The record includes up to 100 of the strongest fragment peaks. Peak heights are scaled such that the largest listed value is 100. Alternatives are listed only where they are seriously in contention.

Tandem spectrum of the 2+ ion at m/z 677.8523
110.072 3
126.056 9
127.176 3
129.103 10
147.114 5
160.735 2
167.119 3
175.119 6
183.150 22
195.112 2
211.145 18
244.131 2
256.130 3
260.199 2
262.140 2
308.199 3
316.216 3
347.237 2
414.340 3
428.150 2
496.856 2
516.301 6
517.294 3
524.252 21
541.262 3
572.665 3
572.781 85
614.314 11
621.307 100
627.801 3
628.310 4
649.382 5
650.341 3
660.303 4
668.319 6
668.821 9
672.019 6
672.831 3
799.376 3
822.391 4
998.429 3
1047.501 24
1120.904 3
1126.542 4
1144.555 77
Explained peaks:
147.114 y1 +K
260.199 y2 +L
650.341 y6
822.391 y8 +GD
1047.501 y10 +PQ
524.252 y10 2+
1144.555 y11 +P
572.781 y11 2+
621.307 y12 2+ +P
211.145 b2 +IP
308.199 b3 +P
129.103 y1-H2O
1126.542 y11-H2O
183.150 a2
Best candidate: IPPPQGDDSTSLK
P(correct): 0.99
Modified residues: none
Molecular formula: C58H95N15O22
Error: +9.2 ppm
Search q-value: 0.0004
Source protein: Elongation factor 4 (lepA, A0A8S0XA00)
Position in protein: 184-196
Order taken from the database: P4-Q5, G6-D7, D8-S11

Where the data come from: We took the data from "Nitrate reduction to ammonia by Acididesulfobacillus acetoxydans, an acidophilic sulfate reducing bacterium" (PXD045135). Species sampled: Acididesulfobacillus acetoxydans. Recorded for this sample: strain: DSM 29876; material: cells; medium: anoxic basal medium with glycerol and yeast extract; time: mid-exponential phase; treatment: nitrate as electron acceptor (20 mM nitrate). enzyme=trypsin. Acquired on Orbitrap Exploris 480 with HCD.